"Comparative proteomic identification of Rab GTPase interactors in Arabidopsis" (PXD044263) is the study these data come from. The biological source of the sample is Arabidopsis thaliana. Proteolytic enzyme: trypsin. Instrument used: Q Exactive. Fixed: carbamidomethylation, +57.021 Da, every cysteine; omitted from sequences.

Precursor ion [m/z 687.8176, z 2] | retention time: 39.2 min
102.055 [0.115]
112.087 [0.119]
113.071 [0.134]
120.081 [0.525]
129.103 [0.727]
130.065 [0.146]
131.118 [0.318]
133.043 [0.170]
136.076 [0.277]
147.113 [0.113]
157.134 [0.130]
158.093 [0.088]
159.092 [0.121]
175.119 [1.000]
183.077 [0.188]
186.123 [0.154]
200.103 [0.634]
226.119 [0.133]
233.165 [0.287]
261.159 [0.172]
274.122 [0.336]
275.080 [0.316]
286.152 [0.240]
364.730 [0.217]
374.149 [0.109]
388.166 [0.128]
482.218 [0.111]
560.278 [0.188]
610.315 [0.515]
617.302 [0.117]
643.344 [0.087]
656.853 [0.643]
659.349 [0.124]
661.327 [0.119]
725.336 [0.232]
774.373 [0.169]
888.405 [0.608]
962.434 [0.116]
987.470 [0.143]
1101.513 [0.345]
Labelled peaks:
175.119,y1
888.405,y6
120.081,F immonium
610.315,y4
1101.513,y8
274.122,b2
275.080,int. CN
136.076,Y immonium
725.336,y5
133.043,C(cam) immonium
987.470,y7
388.166,b3
112.087,R-NH3 immonium
482.218,y3
374.149,int. CNV
158.093,y1-NH3
Leading candidate: ICNVYDKFCR
Confidence: 99%
Next best: none
Mods: only the fixed ones; Theoretical neutral mass: 1373.6220 Da; Precursor error: -1.0 ppm; Matched intensity: 48%; Precursor neutral mass: 1373.621 Da